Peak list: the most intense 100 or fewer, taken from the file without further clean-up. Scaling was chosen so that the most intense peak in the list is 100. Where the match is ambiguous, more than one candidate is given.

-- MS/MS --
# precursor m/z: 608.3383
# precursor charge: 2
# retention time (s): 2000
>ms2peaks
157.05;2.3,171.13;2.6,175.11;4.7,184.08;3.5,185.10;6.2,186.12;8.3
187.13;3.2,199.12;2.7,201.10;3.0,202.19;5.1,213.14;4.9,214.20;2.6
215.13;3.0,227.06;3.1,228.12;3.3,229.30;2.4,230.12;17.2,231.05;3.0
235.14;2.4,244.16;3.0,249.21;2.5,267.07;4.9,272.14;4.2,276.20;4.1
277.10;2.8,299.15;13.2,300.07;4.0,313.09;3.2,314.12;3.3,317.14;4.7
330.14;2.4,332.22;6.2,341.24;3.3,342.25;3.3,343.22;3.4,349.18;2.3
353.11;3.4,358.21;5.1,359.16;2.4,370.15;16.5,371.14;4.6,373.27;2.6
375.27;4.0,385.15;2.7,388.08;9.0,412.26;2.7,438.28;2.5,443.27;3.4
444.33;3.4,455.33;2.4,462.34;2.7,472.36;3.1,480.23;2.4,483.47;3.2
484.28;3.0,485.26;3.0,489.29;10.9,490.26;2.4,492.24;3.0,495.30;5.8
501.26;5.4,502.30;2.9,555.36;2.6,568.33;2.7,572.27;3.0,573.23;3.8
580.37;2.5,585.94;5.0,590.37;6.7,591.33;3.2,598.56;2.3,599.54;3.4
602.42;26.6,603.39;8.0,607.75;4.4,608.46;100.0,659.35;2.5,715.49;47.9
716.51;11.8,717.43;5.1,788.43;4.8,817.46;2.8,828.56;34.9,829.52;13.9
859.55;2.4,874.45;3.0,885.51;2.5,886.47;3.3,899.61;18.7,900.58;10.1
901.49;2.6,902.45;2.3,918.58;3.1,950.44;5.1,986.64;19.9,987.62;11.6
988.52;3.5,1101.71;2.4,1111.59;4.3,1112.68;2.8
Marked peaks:
* 175.11 = y1 +R
* 276.20 = y2 +T
* 375.27 = y3 +V
* 489.29 = y4 +N
* 602.42 = y5 +L
* 715.49 = y6 +I
* 828.56 = y7 +I
* 899.61 = y8 +A
* 986.64 = y9 +S
* 1101.71 = y10 +D
* 230.12 = b2 +ND
* 317.14 = b3 +S
* 388.08 = b4 +A
* 501.26 = b5 +I
* 472.36 = y4-NH3
* 213.14 = b2-NH3
* 299.15 = b3-H2O
* 370.15 = b4-H2O
* 202.19 = a2
* 490.26 = y4+i
* 603.39 = y5+i
* 716.51 = y6+i
* 829.52 = y7+i
* 900.58 = y8+i
* 987.62 = y9+i
Call: NDSAIILNVTR (confident)
Elemental formula: C51H90N16O18 | Calculated monoisotopic mass: 1214.6619 Da | Bonds covered: 10 of 10 | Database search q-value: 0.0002 | Observed mass: 1214.662 Da

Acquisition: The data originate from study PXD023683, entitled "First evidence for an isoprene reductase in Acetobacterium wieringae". Recorded for this sample: organism: enrichment culture (Acetobacterium wieringae and Comamonas sp.); material: cells; medium: H2/bicarbonate minimal medium; treatment: no isoprene; time: 10 days. The proteins underwent trypsin digestion. The spectra come from Orbitrap Fusion Lumos, and fragmentation was by HCD. The fragment scans are low resolution (about ±0.5 m/z).